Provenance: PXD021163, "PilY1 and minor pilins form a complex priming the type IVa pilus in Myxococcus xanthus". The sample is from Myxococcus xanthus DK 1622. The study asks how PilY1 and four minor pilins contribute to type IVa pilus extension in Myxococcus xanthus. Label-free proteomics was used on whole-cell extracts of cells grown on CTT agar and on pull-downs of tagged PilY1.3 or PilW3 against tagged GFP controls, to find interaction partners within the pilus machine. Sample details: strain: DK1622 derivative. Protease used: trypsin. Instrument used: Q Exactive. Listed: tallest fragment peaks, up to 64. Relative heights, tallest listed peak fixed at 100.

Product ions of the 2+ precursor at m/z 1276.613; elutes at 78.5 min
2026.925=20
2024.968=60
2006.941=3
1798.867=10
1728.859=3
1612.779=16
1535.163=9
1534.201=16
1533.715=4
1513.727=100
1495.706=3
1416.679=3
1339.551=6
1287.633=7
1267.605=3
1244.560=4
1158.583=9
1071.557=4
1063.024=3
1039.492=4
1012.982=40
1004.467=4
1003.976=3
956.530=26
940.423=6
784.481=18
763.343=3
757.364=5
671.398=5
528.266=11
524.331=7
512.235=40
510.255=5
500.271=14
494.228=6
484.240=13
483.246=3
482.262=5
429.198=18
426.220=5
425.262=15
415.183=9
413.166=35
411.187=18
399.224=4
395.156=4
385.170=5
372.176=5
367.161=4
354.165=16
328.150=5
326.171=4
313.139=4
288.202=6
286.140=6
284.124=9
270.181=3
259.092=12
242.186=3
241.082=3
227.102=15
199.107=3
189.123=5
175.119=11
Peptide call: EELGVPEGEVPEESDGDLFVHLR (high, 99%)
PTMs: none | Calculated mass: 2551.2078 Da | Bonds covered: 18 of 22 | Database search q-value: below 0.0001 | Organism: Myxococcus xanthus | Measured neutral mass: 2551.211 Da | Order not shown by the fragments: P6-E7, G8-E9, G16-D17
Marked peaks:
1513.727 → y13
2024.968 → y18
512.235 → PEGEV internal
1012.982 → y18 2+
413.166 → PEGE internal
956.530 → y8
411.187 → b4-H2O
429.198 → b4
784.481 → y6
354.165 → b3-H2O
227.102 → PE internal
425.262 → y3
500.271 → a5
259.092 → b2
528.266 → b5
175.119 → y1
1798.867 → y16
1158.583 → y10
415.183 → EGEV internal
284.124 → PEG internal
524.331 → y4
1287.633 → y11
940.423 → b9
288.202 → y2
286.140 → GEV internal
757.364 → y13 2+
671.398 → y5
372.176 → b3
510.255 → b5-H2O
326.171 → VPE internal
1004.467 → y18-NH3 2+
399.224 → ELGV internal
1039.492 → b10
1071.557 → y9
1416.679 → y12
199.107 → PE-CO internal
1267.605 → parent-H2O 2+
1495.706 → y13-H2O
2006.941 → y18-H2O
1003.976 → y18-H2O 2+
241.082 → b2-H2O
270.181 → LGV internal